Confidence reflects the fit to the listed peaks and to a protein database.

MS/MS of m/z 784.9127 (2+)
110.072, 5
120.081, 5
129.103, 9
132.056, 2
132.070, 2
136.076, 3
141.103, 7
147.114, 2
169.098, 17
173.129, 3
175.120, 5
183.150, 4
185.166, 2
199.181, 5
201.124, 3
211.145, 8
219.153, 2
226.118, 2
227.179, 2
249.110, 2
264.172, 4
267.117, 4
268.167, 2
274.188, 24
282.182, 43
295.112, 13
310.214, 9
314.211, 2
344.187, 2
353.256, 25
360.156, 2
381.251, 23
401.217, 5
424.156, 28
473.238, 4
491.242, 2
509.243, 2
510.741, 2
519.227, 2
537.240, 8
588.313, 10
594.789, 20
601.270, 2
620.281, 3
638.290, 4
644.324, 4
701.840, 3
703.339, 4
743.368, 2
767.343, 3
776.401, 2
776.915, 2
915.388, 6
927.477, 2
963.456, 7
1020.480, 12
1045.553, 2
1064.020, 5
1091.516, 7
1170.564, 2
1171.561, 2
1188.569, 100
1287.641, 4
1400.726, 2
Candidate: APLVPAGPYDAAGDVR
Confidence: 99%
Formula: C70H109N19O22; Error: +7.3 ppm; Intensity explained: 70%; Species: Nitratidesulfovibrio vulgaris; Precursor neutral mass: 1567.811 Da; Stretches of unproven order: A1-P2, P8-Y9, A11-D14
Annotated peaks: immonium Y at 136.076, a2+ at 141.103, b2+ at 169.098, y1+ at 175.120, int PL-CO at 183.150, int PL at 211.145, int PAG at 226.118, b3-H2O+ at 264.172, int VPA at 268.167, y2+ at 274.188, b3+ at 282.182, int PLV at 310.214, a4+ at 353.256, b4+ at 381.251, y10++ at 510.741, y6+ at 588.313, y12++ at 594.789, y13++ at 644.324, y7+ at 703.339, prec-NH3++ at 776.401, y9+ at 963.456, y10+ at 1020.480, y11+ at 1091.516, y12-H2O+ at 1170.564, y12-H2O+ 13C at 1171.561, y12+ at 1188.569, y13+ at 1287.641, y14+ at 1400.726

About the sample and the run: Organisms in this study: Nitratidesulfovibrio vulgaris str. Hildenborough and Methanococcus maripaludis S2. Peptides were generated by digestion with trypsin. The instrument in this experiment was Orbitrap Exploris 480; ions were fragmented by HCD.